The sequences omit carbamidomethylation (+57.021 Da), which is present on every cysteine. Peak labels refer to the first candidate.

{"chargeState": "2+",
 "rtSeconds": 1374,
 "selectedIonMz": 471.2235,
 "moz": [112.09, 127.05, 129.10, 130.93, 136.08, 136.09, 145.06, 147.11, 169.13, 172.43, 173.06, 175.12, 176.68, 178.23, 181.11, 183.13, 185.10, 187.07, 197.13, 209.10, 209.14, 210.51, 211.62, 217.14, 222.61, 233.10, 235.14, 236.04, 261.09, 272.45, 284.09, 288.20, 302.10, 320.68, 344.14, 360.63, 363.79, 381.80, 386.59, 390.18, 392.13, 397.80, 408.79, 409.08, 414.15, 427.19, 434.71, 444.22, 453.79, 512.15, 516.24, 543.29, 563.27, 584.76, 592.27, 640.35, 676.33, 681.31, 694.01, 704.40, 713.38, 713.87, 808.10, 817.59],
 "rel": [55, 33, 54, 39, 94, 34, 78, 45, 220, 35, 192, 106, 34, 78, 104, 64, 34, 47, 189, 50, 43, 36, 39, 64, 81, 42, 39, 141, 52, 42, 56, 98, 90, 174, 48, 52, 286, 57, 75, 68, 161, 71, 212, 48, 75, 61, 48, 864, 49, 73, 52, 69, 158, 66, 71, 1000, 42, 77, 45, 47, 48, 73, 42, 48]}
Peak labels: y1 at 175.12, y4 at 444.22, y4^2 at 222.61, y5 at 543.29, y6 at 640.35, y6^2 at 320.68, b2 at 173.06, b3 at 302.10, y4-NH3 at 427.19, b3-H2O at 284.09, a2 at 145.06, PV-CO internal at 169.13, GE internal at 187.07, PV internal at 197.13, immonium R-NH3 at 112.09
Candidate: DGEPVPGDR
Estimated probability: 95%
Close rivals: none in contention
Elemental formula: C38H60N12O16 | Theoretical neutral mass: 940.4250 Da | Mass error: +7.9 ppm | Intensity explained: 49%

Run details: Digestion protease: trypsin. Spectra from Orbitrap Fusion Lumos, fragmentation method HCD.